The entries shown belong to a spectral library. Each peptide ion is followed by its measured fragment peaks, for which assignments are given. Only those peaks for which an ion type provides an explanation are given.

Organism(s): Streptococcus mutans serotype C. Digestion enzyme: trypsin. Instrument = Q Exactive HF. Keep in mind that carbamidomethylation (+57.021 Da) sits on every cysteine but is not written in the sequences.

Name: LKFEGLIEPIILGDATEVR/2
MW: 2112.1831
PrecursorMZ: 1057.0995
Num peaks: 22
175.1183 5 y1
242.1860 10 b2
274.1871 6 y2
277.1181 3 int. FE
334.1390 6 int. FEG
389.2520 4 b3
447.2224 9 int. FEGL
575.3130 30 b5
688.4009 12 b6
747.3591 11 y7
773.4852 5 a7
801.4819 9 b7
860.4365 13 y8
930.5273 12 b8
973.5203 5 y9
1000.5540 4 y18++
1183.6658 100 y11
1294.6888 9 y12-H2O
1312.7106 57 y12
1425.7927 43 y13
1595.8961 24 y15
1724.9181 12 y16
Confidence: confident, 99%

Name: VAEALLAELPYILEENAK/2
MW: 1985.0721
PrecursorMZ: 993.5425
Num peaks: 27
143.1182 9 a2
171.1129 23 b2
185.1293 9 int. AL
201.0875 32 int. AE
227.1759 7 int. LL
261.1219 9 int. PY
272.1245 34 int. AEA
298.2129 10 int. ALL
300.1555 19 b3
314.1716 19 int. EAL
371.1934 31 b4
374.2082 25 int. LPY
385.2081 12 int. AEAL
461.2346 11 y4
484.2737 21 b5
487.2886 8 int. LPYI
590.2731 7 y5
597.3600 6 b6
616.3351 7 int. PYILE
668.4069 8 b7
703.3612 21 y6
816.4347 7 y7
1076.5580 100 y9
1189.6334 26 y10
1318.6820 30 y11
1389.7424 43 y12
1502.7968 22 y13
Confidence: confident, 99%

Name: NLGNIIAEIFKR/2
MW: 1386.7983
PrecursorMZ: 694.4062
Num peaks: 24
120.0809 15 imm(F)
143.1177 4 int. LG-CO
171.1125 8 int. LG
172.0718 11 int. GN
175.1188 66 y1
200.1390 86 a2
211.1072 5 b2-NH3
228.1341 51 b2
257.1594 5 a3
285.1551 28 b3
382.1718 8 b4-NH3
399.1980 22 b4
450.2863 4 y3
484.2908 4 a5
495.2572 12 b5-NH3
512.2831 14 b5
563.3674 16 y4
692.4080 15 y5
763.4471 72 y6
876.5312 100 y7
989.6242 24 y8
1103.6644 18 y9
1143.6450 13 y10-NH3
1160.6786 71 y10
Confidence: confident, 98%

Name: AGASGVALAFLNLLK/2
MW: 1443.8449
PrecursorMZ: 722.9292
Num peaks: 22
101.0712 13 a2
120.0808 54 imm(F)
129.0660 39 b2
129.1024 54 y1-H2O
130.0862 14 y1-NH3
147.1129 35 y1
200.1020 16 b3
228.1339 16 int. GVA
287.1359 15 b4
341.2192 12 int. LNL
344.1556 19 b5
373.2821 11 y3
375.1996 10 int. FLN
425.2126 16 b6-H2O
443.2262 17 b6
487.3233 15 y4
496.2494 14 b7-H2O
747.4740 34 y6
818.5113 54 y7
931.6002 60 y8
1002.6315 100 y9
1158.7234 18 y11
Confidence: confident, 99%